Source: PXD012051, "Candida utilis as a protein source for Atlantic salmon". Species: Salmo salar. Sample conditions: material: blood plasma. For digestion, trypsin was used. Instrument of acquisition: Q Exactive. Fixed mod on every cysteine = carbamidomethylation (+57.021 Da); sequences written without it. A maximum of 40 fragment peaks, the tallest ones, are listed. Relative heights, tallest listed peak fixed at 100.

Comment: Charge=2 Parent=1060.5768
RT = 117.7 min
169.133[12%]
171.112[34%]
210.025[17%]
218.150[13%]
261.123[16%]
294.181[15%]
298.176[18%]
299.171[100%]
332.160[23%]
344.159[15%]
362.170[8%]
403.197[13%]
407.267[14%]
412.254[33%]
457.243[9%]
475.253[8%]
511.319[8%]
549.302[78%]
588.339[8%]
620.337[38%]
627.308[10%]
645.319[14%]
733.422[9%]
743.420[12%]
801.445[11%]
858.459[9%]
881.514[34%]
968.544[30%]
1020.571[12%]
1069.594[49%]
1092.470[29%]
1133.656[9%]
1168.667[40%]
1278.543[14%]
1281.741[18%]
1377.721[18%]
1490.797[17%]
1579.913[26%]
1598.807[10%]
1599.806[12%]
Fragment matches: y(2) = 218.150, y(5) = 549.302, y(6) = 620.337, y(7) = 733.422, y(10) = 1020.571, y(11) = 1133.656, y(13) = 1377.721, y(14) = 1490.797, b(7) = 743.420, b(8) = 858.459, y(15)-NH3(2+) = 801.445, b(3)-H2O = 298.176, internal-APY = 332.160, internal-APYA = 403.197
Sequences that fit: {"TTLEGKIDELSSLIAPYAAK": "90%"}
Modified residues: none
Calculated mass: 2119.1413 Da
Precursor mass error: -1.0 ppm
Explained intensity: 32%
Cleavages seen: 9 of 19
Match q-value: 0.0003
Observed mass: 2119.139 Da
Stretches of unproven order: T1-K6, S11-L13, P16-A18, A19-K20